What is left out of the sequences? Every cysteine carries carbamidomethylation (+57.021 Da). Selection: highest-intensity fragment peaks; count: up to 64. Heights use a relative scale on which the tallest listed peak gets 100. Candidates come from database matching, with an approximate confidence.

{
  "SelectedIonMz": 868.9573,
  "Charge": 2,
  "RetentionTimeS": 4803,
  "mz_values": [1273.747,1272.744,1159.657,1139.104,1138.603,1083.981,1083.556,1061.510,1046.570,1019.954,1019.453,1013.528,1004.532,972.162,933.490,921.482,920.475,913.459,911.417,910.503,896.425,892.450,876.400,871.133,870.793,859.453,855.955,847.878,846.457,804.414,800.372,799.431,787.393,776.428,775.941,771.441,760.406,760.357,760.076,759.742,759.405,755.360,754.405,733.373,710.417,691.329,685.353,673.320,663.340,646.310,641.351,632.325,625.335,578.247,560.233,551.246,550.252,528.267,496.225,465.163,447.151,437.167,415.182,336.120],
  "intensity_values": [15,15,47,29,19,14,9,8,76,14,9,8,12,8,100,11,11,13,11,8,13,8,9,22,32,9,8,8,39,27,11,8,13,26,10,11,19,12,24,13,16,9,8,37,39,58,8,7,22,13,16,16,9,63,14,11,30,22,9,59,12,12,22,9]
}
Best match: YDGEILLSLTDEQLK, probability 0.99
Share of listed intensity explained: 54%
Cleavages seen: 8 of 14
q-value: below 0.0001
Order taken from the database: Y1-G3, D11-K15
Annotation: 336.120 [b3], 415.182 [DGEI internal], 437.167 [a4], 447.151 [b4-18], 465.163 [b4], 550.252 [a5], 560.233 [b5-18], 578.247 [b5], 632.325 [y5], 663.340 [a6], 673.320 [b6-18], 691.329 [b6], 733.373 [y6], 804.414 [b7], 846.457 [y7], 933.490 [y8], 1004.532 [b9], 1046.570 [y9], 1159.657 [y10], 1272.744 [y11], 1273.747 [y11 isotope]

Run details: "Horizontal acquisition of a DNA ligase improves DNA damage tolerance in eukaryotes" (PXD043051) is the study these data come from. In terms of species, the sample is from Adineta vaga. Sample conditions: material: whole animal soluble protein extract. Digestion enzyme: trypsin. The spectra were recorded on timsTOF Pro.